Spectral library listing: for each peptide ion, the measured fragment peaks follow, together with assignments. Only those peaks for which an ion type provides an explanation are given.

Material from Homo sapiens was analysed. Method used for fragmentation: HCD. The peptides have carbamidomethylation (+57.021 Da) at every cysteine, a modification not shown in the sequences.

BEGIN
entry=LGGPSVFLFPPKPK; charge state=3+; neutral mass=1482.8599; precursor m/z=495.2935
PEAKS
    120.081: 10000 [immonium F]
    127.087: 168 [GP-CO internal]
    129.102: 642 [y1-H2O]
    143.117: 617 [a2]
    147.112: 220 [y1]
    155.081: 194 [GP internal]
    167.081: 315 [PS-H2O internal]
    171.112: 1005 [b2]
    185.092: 259 [PS internal]
    217.133: 493 [FP-CO internal]
    226.154: 1543 [y2-H2O]
    228.134: 271 [b3]
    233.164: 529 [FL-CO internal]
    244.165: 1886 [y2]
    245.128: 311 [FP internal]
    261.159: 498 [FL internal]
    266.149: 367 [PSV-H2O internal]
    283.686: 1758 [y5++]
    284.159: 217 [PSV internal]
    299.135: 224 [GGPS internal]
    323.206: 2463 [PPK internal]
    372.260: 290 [y3]
    394.207: 313 [b5-H2O]
    431.226: 186 [PSVF internal]
    469.312: 1663 [y4]
    483.295: 271 [a6]
    493.276: 811 [b6-H2O]
    511.287: 662 [b6]
    566.365: 8574 [y5]
    612.347: 321 [b12-NH3++]
    630.361: 347 [a7]
    640.344: 1207 [b7-H2O]
    657.376: 181 [y12++]
    658.353: 936 [b7]
    685.895: 210 [y13++]
    713.432: 2178 [y6]
    743.440: 173 [a8]
    753.424: 438 [b8-H2O]
    771.438: 377 [b8]
    826.516: 964 [y7]
    973.586: 1632 [y8]
    1072.645: 227 [y9]
END
Match confidence: 99%